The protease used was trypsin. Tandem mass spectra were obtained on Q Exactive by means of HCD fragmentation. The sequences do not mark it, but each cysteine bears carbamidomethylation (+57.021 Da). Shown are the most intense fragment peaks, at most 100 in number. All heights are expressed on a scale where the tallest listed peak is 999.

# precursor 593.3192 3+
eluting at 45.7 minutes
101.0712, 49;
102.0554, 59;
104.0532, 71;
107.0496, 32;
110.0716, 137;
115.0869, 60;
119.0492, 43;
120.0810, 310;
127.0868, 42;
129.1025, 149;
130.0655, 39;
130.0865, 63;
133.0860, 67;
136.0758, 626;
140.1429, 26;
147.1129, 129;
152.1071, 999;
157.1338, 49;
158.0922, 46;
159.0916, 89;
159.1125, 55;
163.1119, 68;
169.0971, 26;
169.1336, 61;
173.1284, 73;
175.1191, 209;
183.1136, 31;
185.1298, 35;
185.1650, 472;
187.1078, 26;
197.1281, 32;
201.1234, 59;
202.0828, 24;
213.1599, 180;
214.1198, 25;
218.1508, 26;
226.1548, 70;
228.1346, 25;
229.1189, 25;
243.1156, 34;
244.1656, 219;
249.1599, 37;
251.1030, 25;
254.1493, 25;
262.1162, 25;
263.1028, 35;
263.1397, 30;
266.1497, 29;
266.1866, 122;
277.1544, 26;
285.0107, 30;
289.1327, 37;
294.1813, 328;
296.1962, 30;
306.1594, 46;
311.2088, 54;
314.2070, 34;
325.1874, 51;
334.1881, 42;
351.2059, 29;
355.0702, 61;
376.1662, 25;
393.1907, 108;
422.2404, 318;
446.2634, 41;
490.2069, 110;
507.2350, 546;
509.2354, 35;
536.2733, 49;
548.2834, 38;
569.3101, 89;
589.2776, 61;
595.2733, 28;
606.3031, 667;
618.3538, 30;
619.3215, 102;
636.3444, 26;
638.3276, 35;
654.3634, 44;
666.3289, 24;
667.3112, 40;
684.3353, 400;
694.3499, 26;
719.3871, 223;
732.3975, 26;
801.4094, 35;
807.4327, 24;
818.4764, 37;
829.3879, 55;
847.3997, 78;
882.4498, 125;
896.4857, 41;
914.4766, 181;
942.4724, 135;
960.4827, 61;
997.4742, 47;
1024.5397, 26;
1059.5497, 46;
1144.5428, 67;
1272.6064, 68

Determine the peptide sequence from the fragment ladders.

Given a precursor m/z of 593.3192 and a charge of 3+, the neutral mass equals 1776.936 Da.

y series, C-terminal end first, starting from the mass of water plus a proton (19.018):
y1 175.1191: +156.1013 = R
y2 306.1594: +131.0403 = M
y3 393.1907: +87.0313 = S
y4 507.2350: +114.0443 = N
y5 606.3031: +99.0681 = V
y6 719.3871: +113.0840 = L/I
y7 882.4498: +163.0627 = Y
y8 997.4742: +115.0244 = D
y9 1144.5428: +147.0686 = F
y10 1272.6064: +128.0636 = Q
From the last y ion to the intact peptide (MH+): 505.34 = an unassigned stretch

b ions read from the N-terminal end; the starting point is a proton (1.007):
b2 213.1599: +212.1526 = a gap consistent with L/I + V
b? 896.4857: +683.3258 = an unassigned stretch
b? 1059.5497: +163.0640 = Y

Given the precursor mass, the b ion at 213.1599 and the y ion at 1272.6064 break bonds that are 293.18 apart: an unassigned stretch

These singly charged ions give only part of the sequence: [gap 212.1526][gap 293.18]QFDYLVNSMR. Any L could be I.

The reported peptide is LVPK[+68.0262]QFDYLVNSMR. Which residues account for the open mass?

The gap of 212.1526 is LV, calculated 212.152.
The gap of 293.18 is PK[+68.0262], calculated 293.174.
The peptide's calculated mass is 1776.923 Da.

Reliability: 90%
Interpreted peaks: 101.0712 (imm(Q)), 104.0532 (imm(M)), 120.0810 (imm(F)), 136.0758 (imm(Y)), 158.0922 (y1-17), 169.1336 (internal VP-28), 175.1191 (y1), 185.1650 (a2), 197.1281 (internal VP), 202.0828 (internal NS), 213.1599 (b2), 214.1198 (internal VN), 249.1599 (internal YL-28), 263.1028 (internal FD), 266.1866 (internal PK[+68.0262]-28), 277.1544 (internal YL), 289.1327 (y2-17), 294.1813 (internal PK[+68.0262]), 306.1594 (y2), 325.1874 (internal K[+68.0262]Q), 376.1662 (y3-17), 393.1907 (y3), 422.2404 (internal PK[+68.0262]Q), 490.2069 (y4-17), 507.2350 (y4), 569.3101 (internal PK[+68.0262]QF), 589.2776 (y5-17), 606.3031 (y5), 684.3353 (internal PK[+68.0262]QFD), 719.3871 (y6), 847.3997 (internal PK[+68.0262]QFDY), 882.4498 (y7), 896.4857 (b7), 997.4742 (y8), 1059.5497 (b8), 1144.5428 (y9), 1272.6064 (y10)